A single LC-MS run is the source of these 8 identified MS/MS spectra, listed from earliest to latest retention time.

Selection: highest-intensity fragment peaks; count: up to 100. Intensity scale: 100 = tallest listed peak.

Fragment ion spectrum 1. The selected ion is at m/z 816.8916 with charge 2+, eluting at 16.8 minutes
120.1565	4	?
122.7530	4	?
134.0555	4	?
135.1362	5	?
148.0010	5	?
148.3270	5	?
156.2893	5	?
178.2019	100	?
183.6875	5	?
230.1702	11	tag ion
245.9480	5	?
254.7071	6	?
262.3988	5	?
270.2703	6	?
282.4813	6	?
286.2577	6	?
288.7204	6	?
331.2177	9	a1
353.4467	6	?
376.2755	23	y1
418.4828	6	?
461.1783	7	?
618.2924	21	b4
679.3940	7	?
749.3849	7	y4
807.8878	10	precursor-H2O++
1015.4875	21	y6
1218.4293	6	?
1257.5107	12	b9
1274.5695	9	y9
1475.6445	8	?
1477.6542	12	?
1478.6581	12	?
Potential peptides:
#1 (tmt)-ESGDHEEEDK(tmt) [0.90]
Chemical formula: C61[13C]8H107N15[15N]2O28; Calculated monoisotopic mass: 1631.7681 Da

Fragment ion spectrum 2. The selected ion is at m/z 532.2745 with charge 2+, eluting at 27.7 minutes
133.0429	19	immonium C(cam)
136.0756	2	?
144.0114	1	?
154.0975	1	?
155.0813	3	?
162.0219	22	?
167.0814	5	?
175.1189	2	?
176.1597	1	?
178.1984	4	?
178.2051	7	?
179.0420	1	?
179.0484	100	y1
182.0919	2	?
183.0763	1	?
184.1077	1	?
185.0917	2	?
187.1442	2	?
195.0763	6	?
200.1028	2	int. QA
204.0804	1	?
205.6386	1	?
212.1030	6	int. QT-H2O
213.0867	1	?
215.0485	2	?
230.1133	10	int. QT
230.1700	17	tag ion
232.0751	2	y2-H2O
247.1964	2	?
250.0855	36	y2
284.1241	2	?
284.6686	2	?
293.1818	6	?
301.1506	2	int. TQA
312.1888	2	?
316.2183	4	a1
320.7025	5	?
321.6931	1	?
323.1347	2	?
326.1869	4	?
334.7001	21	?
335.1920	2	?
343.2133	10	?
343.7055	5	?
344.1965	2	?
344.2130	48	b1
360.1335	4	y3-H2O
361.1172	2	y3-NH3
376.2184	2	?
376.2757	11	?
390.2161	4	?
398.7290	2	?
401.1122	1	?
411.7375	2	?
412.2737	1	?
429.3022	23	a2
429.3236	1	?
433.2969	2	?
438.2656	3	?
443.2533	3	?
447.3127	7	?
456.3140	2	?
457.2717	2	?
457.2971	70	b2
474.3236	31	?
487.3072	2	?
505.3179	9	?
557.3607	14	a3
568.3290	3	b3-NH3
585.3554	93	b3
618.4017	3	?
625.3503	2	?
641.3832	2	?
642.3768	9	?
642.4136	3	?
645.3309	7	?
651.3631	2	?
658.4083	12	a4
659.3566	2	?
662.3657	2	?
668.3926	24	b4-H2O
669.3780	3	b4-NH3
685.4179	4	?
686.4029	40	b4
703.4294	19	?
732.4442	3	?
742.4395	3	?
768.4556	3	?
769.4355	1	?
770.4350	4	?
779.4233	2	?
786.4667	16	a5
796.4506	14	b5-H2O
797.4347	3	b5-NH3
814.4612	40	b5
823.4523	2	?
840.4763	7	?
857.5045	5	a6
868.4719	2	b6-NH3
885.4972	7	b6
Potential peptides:
#1 (tmt)-NLQTQAC(cam) [0.99]
Chemical formula: C40[13C]4H75N12[15N]O15S; Calculated monoisotopic mass: 1062.5331 Da

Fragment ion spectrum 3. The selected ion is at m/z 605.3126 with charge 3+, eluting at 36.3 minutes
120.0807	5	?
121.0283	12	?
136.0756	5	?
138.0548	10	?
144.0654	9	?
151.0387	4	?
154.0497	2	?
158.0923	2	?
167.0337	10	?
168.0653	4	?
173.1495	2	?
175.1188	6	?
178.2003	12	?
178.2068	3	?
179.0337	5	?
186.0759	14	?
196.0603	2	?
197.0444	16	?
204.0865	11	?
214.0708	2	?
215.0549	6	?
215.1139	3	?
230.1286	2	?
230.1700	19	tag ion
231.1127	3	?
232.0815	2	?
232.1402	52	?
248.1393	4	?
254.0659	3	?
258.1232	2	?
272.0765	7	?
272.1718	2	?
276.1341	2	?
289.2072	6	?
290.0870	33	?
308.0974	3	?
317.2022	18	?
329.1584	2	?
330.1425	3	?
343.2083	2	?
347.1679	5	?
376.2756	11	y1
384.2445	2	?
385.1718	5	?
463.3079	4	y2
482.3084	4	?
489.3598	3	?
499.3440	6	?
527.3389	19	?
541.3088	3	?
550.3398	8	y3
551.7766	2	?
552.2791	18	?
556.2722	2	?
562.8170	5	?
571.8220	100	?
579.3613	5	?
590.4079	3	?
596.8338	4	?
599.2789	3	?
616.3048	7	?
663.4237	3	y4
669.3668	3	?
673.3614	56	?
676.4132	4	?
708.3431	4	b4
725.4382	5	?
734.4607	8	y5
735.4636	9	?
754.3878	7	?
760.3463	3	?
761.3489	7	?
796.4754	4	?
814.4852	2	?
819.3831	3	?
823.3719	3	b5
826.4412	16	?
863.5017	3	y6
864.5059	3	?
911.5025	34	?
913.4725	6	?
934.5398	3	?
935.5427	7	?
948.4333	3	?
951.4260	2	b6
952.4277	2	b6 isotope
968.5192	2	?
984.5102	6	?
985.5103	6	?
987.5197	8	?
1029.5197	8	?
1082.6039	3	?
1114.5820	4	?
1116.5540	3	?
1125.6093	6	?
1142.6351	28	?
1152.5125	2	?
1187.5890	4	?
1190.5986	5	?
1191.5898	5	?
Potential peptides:
#1 (tmt)-TM(ox)TEDQEALSSK(tmt) [0.90]
Chemical formula: C69[13C]8H130N16[15N]2O29S; Calculated monoisotopic mass: 1812.9181 Da

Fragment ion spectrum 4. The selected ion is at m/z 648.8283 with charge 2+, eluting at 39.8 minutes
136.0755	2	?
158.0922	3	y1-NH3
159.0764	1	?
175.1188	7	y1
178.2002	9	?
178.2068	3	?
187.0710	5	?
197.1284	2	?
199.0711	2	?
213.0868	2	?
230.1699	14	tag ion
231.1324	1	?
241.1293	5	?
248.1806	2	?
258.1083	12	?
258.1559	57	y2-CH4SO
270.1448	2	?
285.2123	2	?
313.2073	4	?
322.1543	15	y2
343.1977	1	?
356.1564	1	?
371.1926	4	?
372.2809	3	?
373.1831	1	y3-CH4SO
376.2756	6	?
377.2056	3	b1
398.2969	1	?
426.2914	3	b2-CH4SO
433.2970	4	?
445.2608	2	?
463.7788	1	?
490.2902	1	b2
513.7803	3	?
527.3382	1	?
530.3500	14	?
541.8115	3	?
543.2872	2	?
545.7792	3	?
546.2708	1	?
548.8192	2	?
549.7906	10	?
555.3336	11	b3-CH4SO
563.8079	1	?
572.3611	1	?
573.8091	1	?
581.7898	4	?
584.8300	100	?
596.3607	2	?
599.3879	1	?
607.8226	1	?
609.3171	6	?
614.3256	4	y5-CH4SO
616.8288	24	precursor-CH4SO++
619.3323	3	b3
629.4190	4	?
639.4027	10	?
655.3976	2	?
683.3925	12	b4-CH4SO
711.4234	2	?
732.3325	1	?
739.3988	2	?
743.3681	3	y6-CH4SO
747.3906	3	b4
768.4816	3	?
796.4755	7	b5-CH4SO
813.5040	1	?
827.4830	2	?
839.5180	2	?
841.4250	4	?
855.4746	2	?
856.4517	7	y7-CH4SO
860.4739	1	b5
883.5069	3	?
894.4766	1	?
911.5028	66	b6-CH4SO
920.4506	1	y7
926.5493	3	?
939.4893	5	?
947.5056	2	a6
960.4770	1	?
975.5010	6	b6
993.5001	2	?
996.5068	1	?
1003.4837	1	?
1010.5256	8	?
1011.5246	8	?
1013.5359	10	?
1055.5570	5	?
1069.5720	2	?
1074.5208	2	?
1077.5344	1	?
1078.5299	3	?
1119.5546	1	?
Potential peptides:
#1 (tmt)-M(ox)LEQLDM(ox)R [0.90]
Chemical formula: C50[13C]4H94N13[15N]O18S2; Calculated monoisotopic mass: 1295.6416 Da

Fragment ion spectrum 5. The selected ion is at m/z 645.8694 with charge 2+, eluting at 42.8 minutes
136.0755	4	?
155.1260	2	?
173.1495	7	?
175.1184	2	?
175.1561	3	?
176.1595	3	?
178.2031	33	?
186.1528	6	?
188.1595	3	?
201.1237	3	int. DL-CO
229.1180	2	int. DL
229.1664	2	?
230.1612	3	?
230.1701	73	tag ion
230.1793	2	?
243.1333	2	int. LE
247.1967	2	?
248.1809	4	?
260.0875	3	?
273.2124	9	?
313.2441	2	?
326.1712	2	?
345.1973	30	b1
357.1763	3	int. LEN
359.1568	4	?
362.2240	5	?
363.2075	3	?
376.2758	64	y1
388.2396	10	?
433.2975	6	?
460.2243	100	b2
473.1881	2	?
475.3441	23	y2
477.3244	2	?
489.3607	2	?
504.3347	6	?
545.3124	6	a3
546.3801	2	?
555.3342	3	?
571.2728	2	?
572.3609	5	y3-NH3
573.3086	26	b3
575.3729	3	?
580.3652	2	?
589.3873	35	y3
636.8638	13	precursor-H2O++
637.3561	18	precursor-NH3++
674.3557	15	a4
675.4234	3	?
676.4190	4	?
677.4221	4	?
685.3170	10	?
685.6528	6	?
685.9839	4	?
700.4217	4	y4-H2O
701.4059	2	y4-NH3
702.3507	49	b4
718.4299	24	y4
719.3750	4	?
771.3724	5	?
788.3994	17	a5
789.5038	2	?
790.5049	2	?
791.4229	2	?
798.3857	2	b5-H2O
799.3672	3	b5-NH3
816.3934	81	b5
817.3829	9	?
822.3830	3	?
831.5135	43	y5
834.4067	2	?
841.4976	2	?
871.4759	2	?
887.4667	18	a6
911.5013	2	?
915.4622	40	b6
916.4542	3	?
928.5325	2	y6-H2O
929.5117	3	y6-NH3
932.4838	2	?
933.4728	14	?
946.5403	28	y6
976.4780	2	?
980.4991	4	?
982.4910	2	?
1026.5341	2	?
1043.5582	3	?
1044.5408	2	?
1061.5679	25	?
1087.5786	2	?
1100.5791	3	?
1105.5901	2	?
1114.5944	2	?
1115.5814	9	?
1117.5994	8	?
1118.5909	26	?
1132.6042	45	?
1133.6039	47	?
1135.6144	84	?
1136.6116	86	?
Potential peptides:
#1 (tmt)-DDLENVK(tmt) [0.99]
Chemical formula: C50[13C]8H97N11[15N]2O19; Calculated monoisotopic mass: 1289.7233 Da

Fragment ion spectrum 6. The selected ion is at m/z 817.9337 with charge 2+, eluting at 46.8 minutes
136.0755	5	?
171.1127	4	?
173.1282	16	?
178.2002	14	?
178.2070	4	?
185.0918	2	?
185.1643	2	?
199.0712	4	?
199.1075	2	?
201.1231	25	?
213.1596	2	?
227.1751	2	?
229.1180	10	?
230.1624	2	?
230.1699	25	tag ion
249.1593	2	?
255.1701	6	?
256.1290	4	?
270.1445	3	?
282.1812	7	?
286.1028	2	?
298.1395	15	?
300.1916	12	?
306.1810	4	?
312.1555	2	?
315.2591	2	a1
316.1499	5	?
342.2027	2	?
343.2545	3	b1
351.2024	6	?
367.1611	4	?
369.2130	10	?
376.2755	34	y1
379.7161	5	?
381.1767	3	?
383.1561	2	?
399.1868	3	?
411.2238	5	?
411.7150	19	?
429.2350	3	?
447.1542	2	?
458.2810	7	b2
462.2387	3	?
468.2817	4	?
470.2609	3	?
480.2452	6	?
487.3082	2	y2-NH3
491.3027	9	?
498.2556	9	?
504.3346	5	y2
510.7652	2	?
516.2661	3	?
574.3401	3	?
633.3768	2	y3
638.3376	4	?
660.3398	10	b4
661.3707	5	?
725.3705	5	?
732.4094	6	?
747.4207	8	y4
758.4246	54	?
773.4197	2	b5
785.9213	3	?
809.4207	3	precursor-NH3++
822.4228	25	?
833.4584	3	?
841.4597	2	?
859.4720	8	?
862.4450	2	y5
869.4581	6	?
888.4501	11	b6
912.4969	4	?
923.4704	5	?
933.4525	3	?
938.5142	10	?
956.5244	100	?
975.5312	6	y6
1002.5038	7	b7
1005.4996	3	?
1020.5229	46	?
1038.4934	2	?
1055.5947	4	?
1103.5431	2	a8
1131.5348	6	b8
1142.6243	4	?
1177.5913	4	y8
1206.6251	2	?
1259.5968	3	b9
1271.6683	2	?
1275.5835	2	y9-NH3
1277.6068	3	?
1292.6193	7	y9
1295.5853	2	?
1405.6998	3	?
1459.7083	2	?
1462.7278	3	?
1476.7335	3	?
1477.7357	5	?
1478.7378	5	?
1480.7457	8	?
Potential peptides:
#1 (tmt)-IDSDLDNEQK(tmt) [0.99]
Chemical formula: C63[13C]8H117N15[15N]2O26; Calculated monoisotopic mass: 1633.8565 Da

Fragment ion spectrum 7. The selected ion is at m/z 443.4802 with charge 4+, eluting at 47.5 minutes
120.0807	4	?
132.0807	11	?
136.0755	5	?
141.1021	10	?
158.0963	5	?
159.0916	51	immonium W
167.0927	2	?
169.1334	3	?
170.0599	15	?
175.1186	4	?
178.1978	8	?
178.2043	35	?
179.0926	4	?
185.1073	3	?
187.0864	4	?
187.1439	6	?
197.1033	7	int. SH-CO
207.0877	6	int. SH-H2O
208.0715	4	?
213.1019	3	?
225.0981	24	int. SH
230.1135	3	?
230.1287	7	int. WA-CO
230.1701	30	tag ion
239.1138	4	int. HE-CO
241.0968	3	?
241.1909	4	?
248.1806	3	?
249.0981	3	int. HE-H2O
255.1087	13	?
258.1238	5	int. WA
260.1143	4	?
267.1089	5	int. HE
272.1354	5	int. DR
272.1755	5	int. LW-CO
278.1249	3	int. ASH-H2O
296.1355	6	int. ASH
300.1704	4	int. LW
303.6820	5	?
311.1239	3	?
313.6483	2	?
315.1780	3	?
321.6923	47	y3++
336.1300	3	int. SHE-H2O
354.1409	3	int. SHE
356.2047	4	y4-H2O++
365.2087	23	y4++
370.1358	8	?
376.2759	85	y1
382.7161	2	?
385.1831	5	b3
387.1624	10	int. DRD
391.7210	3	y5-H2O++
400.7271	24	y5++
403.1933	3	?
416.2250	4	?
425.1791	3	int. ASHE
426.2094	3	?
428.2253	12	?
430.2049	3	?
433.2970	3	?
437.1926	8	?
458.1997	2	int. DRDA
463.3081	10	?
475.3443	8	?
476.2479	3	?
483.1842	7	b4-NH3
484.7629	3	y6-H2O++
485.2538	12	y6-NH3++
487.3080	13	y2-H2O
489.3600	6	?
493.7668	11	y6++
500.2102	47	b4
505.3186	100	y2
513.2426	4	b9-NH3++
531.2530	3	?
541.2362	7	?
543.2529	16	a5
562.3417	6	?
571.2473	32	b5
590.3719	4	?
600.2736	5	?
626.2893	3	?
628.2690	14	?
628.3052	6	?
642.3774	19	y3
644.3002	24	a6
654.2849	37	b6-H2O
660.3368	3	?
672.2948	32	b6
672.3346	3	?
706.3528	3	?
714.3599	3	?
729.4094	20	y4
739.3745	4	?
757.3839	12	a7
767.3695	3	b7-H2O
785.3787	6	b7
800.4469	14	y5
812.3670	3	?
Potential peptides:
#1 (ac)-ADRDATLWASHEK(tmt) [0.99]
Chemical formula: C74[13C]4H120N21[15N]O25; Calculated monoisotopic mass: 1769.8900 Da

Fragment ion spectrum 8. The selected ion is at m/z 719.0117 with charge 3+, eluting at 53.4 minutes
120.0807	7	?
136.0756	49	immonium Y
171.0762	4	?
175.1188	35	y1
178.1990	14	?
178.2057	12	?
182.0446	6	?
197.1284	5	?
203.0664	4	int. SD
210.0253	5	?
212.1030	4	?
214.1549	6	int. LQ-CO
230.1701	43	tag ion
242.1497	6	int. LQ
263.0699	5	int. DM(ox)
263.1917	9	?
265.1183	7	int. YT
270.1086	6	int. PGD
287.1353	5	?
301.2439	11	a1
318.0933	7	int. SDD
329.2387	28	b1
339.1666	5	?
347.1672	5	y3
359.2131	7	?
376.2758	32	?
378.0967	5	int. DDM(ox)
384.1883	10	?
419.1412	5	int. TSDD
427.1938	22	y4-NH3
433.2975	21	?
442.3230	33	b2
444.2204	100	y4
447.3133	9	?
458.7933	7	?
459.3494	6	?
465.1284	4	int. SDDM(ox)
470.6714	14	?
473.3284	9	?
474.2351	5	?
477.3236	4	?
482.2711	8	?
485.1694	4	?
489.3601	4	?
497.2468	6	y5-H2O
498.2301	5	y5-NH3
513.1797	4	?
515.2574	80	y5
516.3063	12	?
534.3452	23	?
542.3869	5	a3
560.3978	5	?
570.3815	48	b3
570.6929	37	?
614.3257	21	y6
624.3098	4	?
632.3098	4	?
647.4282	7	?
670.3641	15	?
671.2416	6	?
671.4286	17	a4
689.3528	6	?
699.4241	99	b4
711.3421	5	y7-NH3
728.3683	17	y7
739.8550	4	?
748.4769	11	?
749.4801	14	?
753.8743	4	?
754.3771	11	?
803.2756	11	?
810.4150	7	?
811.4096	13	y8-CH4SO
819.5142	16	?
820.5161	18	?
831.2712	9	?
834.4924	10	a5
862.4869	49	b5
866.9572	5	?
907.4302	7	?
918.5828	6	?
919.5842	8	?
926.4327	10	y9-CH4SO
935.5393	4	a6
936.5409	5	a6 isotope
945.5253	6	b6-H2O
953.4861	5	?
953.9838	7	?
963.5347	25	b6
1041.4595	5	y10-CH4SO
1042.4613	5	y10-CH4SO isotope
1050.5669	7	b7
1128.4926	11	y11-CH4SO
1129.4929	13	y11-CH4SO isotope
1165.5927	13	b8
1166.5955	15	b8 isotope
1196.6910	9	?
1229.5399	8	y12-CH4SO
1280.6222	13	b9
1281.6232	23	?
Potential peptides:
#1 (tmt)-VLQEYTSDDM(ox)NVAPGDR [0.99]
Chemical formula: C87[13C]4H144N23[15N]O34S; Calculated monoisotopic mass: 2154.0102 Da

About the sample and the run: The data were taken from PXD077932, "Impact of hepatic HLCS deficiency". Sample: Mus musculus. Recorded for this sample: run type: fraction series; material: liver; genotype: Hlcs floxed; time: 24 h fasted; tmt mix: eGFP-injected control and iCre-injected Hlcs liver knockout; fraction: 22. The proteins were cleaved with trypsin. Instrument and fragmentation method: Orbitrap Fusion Lumos, HCD.